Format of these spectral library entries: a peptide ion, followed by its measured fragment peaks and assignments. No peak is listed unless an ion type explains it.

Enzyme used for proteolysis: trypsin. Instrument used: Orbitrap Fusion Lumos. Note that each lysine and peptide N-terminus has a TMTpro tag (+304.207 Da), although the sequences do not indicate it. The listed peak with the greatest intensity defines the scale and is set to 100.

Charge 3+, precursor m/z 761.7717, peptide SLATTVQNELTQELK
<pre>
- 215.139; 4 <int(LT)>
- 216.097; 3 <int(NE-CO)>
- 226.082; 12 <int(NE-H2O)>
- 228.133; 6 <int(VQ)>
- 230.113; 12 <int(TQ)>
- 243.108; 11 <int(QN)>
- 244.092; 13 <int(NE)>
- 258.108; 6 <int(QE)>
- 305.213; 8 <intact tag>
- 359.155; 7 <int(TQE)>
- 372.151; 15 <int(QNE)>
- 392.245; 9 <b1>
- 402.249; 6 <y4-H2O++>
- 451.319; 100 <y1>
- 472.238; 4 <int(ELTQ)>
- 505.329; 24 <b2>
- 564.403; 73 <y2>
- 576.366; 31 <b3>
- 659.404; 13 <b4-H2O>
- 675.436; 19 <y3-H2O>
- 677.414; 34 <b4>
- 693.445; 43 <y3>
- 778.461; 55 <b5>
- 804.477; 14 <y4-NH3>
- 821.502; 20 <y4>
- 849.536; 6 <a6>
- 859.518; 25 <b6-H2O>
- 877.529; 49 <b6>
- 904.545; 3 <y5-H2O>
- 922.549; 33 <y5>
- 977.588; 2 <a7>
- 1005.588; 26 <b7>
- 1035.633; 8 <y6>
- 1119.632; 6 <b8>
- 1164.677; 2 <y7>
- 1248.668; 13 <b9>
- 1278.719; 2 <y8>
- 1279.729; 3 <y8 M+1>
- 1361.761; 3 <b10>
- 1362.763; 5 <b10 M+1>
</pre>
Probability: 99%

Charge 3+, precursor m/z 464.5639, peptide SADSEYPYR
<pre>
- 136.075; 67 <Imm-Y>
- 175.118; 58 <y1>
- 218.121; 12 <y3++>
- 233.128; 12 <int(YP-CO)>
- 261.122; 8 <int(YP)>
- 338.181; 18 <y2>
- 392.246; 32 <b1>
- 418.208; 16 <y3-NH3>
- 435.231; 100 <y3>
- 492.203; 14 <y8-NH3++>
- 578.309; 48 <b3>
- 581.271; 7 <y4-NH3>
- 598.296; 47 <y4>
- 647.329; 22 <b4-H2O>
- 665.339; 17 <b4>
- 709.327; 5 <y5-H2O>
- 727.341; 7 <y5>
- 766.390; 13 <a5>
- 776.374; 8 <b5-H2O>
- 794.382; 25 <b5>
</pre>
Probability: 99%

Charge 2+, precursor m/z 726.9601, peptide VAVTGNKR
<pre>
- 175.119; 9 <y1>
- 305.214; 18 <intact tag>
- 376.288; 22 <a1>
- 404.283; 50 <b1>
- 475.320; 23 <b2>
- 525.323; 3 <y7++>
- 546.393; 4 <a3>
- 574.386; 15 <b3>
- 607.420; 5 <y2>
- 675.435; 7 <b4>
- 704.437; 6 <y3-NH3>
- 717.953; 9 <p-H2O++>
- 718.448; 100 <p-NH3++>
- 778.486; 12 <y4>
- 846.498; 4 <b6>
- 862.506; 8 <y5-NH3>
- 879.532; 24 <y5>
- 961.573; 4 <y6-NH3>
- 978.602; 17 <y6>
- 1032.609; 10 <y7-NH3>
- 1049.637; 64 <y7>
</pre>
Probability: 99%

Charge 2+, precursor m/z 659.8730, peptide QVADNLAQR
<pre>
- 175.119; 15 <y1>
- 286.151; 9 <y2-NH3>
- 301.113; 2 <int(ADN)>
- 303.178; 7 <y2>
- 305.214; 5 <intact tag>
- 357.187; 7 <y3-NH3>
- 374.214; 6 <y3>
- 405.278; 6 <a1>
- 414.199; 2 <int(ADNL)>
- 433.273; 27 <b1>
- 470.273; 1 <y4-NH3>
- 487.299; 4 <y4>
- 504.345; 3 <a2>
- 532.341; 13 <b2>
- 584.315; 9 <y5-NH3>
- 601.341; 100 <y5>
- 603.379; 11 <b3>
- 650.868; 2 <p-H2O++>
- 651.361; 6 <p-NH3++>
- 699.343; 4 <y6-NH3>
- 716.369; 7 <y6>
- 718.404; 31 <b4>
- 770.383; 2 <y7-NH3>
- 787.404; 15 <y7>
- 832.448; 27 <b5>
- 869.450; 2 <y8-NH3>
- 886.474; 20 <y8>
- 917.534; 3 <a6>
- 945.534; 12 <b6>
- 999.551; 2 <b7-NH3>
- 1016.566; 10 <b7>
</pre>
Probability: 99%

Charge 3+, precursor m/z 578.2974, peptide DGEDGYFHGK
<pre>
- 110.071; 82 <Imm-H>
- 305.215; 16 <intact tag>
- 323.204; 32 <y3++>
- 396.738; 7 <y4++>
- 420.241; 8 <b1>
- 451.320; 100 <y1>
- 477.264; 6 <b2>
- 508.341; 70 <y2>
- 606.305; 8 <b3>
- 645.400; 25 <y3>
- 721.332; 17 <b4>
- 778.351; 36 <b5>
- 913.422; 19 <a6>
- 941.417; 32 <b6>
- 1012.551; 3 <y6>
- 1060.489; 8 <a7>
- 1088.485; 17 <b7>
</pre>
Probability: 99%